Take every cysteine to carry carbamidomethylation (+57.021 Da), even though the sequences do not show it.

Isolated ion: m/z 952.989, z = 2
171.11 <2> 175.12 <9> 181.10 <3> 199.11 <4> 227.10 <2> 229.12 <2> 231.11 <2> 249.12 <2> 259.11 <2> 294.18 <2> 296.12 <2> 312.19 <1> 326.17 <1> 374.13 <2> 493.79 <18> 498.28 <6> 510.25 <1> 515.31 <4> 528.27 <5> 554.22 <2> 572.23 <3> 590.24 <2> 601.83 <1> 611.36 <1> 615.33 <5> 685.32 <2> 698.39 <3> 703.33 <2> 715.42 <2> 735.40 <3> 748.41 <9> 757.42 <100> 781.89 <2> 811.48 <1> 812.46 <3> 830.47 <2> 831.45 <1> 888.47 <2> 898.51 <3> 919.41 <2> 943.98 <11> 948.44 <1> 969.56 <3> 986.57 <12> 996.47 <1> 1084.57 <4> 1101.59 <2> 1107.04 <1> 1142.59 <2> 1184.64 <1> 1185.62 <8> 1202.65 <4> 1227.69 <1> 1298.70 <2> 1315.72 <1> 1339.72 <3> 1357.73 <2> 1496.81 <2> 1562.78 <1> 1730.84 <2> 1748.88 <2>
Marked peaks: y1 +R = 175.12 | y4 +PSR = 515.31 | y6 +SL = 715.42 | y9 +ASL = 986.57 | y9²⁺ = 493.79 | y10 +D = 1101.59 | y11 +T = 1202.65 | y11²⁺ = 601.83 | y12 +I = 1315.72 | y14²⁺ +PT = 757.42 | y16²⁺ +FD = 888.47 | b5 = 590.24 | b6 +I = 703.33 | b8 +TD = 919.41 | b16 = 1730.84 | y4-NH3 = 498.28 | y5-NH3 = 611.36 | y6-NH3 = 698.39 | y7-NH3 = 811.48 | y8-NH3 = 898.51 | y9-NH3 = 969.56 | y10-NH3 = 1084.57 | y11-H2O = 1184.64 | y11-NH3 = 1185.62 | y12-NH3 = 1298.70 | y14-NH3 = 1496.81 | y14-H2O²⁺ = 748.41 | b2-H2O = 259.11 | b3-H2O = 374.13 | b5-H2O = 572.23 | b6-H2O = 685.32 | a2 = 249.12 | precursor-H2O²⁺ = 943.98 | int. PT-CO = 171.11 | int. PT-H2O = 181.10 | int. PT = 199.11 | int. PTI-H2O = 294.18 | int. PTI = 312.19 | int. PTITD = 528.27
Shortlist:
  EFDPTITDASLSLPSRR - firm
Explained intensity: 86%
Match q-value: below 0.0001
Protein match: Caldesmon (CALD1, Q05682)
Position in protein: 120-136
Species: Homo sapiens
Observed mass: 1903.963 Da
Order taken from the database: F2-D3, P4-T5, A9-L11, S12-L13, P14-R16

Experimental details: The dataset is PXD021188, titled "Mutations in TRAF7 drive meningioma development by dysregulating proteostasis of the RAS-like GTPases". Sample source (organism): Homo sapiens. Sample details: material: primary meningeal cells; extract: tryptic digest, total proteome. The digesting enzyme was trypsin. The instrument used was Q Exactive HF.